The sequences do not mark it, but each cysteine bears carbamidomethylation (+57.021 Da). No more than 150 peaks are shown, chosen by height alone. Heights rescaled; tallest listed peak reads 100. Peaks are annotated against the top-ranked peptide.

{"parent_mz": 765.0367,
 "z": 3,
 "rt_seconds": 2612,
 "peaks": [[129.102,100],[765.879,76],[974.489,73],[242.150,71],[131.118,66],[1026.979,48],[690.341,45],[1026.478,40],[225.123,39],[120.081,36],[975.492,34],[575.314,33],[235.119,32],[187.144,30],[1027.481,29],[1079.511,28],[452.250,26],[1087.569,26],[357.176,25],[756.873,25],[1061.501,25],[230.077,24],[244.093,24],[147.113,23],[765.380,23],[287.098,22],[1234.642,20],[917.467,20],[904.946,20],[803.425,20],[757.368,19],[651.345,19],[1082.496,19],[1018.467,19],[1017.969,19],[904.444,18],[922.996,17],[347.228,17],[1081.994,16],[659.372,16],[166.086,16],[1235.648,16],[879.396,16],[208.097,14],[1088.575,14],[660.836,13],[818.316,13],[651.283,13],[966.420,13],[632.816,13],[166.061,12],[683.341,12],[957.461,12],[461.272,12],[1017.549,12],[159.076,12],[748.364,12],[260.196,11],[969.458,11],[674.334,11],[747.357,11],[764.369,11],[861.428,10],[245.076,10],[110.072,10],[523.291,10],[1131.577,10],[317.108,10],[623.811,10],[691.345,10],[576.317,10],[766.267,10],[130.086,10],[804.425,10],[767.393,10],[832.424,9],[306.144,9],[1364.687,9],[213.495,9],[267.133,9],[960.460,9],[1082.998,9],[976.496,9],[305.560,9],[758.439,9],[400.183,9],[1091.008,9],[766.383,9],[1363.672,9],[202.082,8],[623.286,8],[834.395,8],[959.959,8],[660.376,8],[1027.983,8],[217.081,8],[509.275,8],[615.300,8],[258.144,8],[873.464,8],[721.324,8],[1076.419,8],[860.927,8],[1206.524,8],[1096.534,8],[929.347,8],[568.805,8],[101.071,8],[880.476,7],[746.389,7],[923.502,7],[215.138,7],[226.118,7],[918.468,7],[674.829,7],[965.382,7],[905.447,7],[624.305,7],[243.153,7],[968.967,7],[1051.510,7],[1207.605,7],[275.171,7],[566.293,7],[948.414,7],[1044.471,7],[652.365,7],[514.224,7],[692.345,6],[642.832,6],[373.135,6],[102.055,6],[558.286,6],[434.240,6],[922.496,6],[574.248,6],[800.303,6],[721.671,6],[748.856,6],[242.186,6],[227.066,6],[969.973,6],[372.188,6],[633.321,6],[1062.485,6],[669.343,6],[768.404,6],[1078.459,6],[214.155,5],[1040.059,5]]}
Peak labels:
101.07	imm. Q
102.06	imm. E
120.08	imm. F
129.10	y1-18
130.09	y1-17
147.11	y1
202.08	internal SGG
214.16	a2
225.12	b2-17
230.08	internal GGD
242.15	b2
242.19	y2-18
243.15	b2 isotope
260.20	y2
317.11	internal SGGD
347.23	y3
357.18	b3
373.14	internal QDE
400.18	internal GNLD
461.27	y4
558.29	y5-17
575.31	y5
576.32	y5 isotope
690.34	y6
691.35	y6 isotope
692.35	y6 2nd isotope
746.39	y13(2+)
803.43	y7
804.43	y7 isotope
832.42	y15(2+)
860.93	y16(2+)
861.43	y16(2+) isotope
904.44	y17(2+)
904.95	y17(2+) isotope
905.45	y17(2+) 2nd isotope
917.47	y8
918.47	y8 isotope
957.46	y9-17
959.96	y18-18(2+)
960.46	y18-18(2+) isotope
968.97	y18(2+)
974.49	y9
975.49	y9 isotope
976.50	y9 2nd isotope
1017.97	y19-17(2+)
1018.47	y19-17(2+) isotope
1026.48	y19(2+)
1026.98	y19(2+) isotope
1027.48	y19(2+) 2nd isotope
1027.98	y19(2+) 3rd isotope
1081.99	y20-17(2+)
1082.50	y20-17(2+) isotope
1083.00	y20-17(2+) 2nd isotope
1087.57	y10
1088.58	y10 isotope
1206.52	b11
1234.64	y11
1235.65	y11 isotope
1363.67	y12
1364.69	y12 isotope
First choice: IQDESGGDKEFLGNLDNNSLK 0.99
Monoisotopic mass: 2292.0870 Da
Explained intensity: 51%
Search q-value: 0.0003
Source protein: Lactadherin (Mfge8, P21956)
Protein's organism: Mus musculus
Termini: one end was not made by the enzyme
Residues whose order the peaks leave open: I1-Q2, G7-D8

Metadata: Material from Mus musculus was analysed. Conditions of this sample: treatment: pulsed SILAC heavy lysine diet. Cleaved with trypsin. Fragmentation used: HCD.